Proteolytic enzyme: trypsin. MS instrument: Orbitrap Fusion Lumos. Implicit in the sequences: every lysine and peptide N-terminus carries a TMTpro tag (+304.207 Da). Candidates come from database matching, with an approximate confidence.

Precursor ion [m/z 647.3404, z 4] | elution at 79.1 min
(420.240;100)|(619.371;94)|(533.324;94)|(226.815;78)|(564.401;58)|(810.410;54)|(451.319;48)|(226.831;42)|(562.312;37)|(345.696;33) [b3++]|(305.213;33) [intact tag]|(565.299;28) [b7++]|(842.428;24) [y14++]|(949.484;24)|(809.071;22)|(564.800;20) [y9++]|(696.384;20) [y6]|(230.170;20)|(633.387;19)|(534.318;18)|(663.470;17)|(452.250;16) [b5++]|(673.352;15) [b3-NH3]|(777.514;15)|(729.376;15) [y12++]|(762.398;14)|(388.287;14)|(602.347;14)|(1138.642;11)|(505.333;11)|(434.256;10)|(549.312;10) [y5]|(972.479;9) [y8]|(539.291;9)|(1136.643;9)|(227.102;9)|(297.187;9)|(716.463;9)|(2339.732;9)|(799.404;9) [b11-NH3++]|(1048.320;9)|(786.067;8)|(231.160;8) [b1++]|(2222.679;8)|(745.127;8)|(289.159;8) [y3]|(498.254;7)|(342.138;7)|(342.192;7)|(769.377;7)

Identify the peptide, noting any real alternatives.
RNDVNPEITDRFEFFIGGR
Probability: 0.99